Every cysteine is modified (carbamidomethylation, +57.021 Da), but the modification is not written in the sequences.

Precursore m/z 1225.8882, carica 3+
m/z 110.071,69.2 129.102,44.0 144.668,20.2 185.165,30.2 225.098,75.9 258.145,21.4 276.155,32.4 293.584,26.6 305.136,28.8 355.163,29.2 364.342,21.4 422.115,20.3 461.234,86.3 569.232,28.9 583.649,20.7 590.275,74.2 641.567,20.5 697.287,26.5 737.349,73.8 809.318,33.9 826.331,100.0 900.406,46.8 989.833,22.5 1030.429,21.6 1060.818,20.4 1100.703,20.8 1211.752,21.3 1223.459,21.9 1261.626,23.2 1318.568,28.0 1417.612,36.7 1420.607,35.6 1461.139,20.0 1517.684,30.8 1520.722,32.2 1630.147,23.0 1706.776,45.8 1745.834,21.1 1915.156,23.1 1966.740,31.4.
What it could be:
1. HSQTDQEPM(ox)CPVGMNKLWSGYSLLYFEGQEK 60%
2. HSQTDQEPMCPVGM(ox)NKLWSGYSLLYFEGQEK 30%
The site of the modification is ambiguous.
Taxon: Homo sapiens
Peak annotations for the first candidate:
110.071  imm(H)
129.102  y1-H2O
225.098  b2
258.145  y2-H2O
276.155  y2
355.163  internal-QEP
461.234  y4
569.232  b5
590.275  y5
697.287  b6
737.349  y6
826.331  b7
900.406  y7
1461.139  b25-H2O²⁺
1520.722  y13

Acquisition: The sample was obtained from Homo sapiens. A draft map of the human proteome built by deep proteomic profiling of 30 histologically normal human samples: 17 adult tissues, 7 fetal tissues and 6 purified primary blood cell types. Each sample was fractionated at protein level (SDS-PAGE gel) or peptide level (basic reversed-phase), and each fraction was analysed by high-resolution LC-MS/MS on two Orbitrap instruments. Experimental condition: clinical group: histologically normal; time: adult; material: gallbladder; extract: basic reversed-phase peptide fractionation; method: basic reversed-phase fractionation, LTQ Orbitrap Elite; fraction: 02. The enzyme used for digestion was trypsin. Tandem mass spectra were obtained by HCD.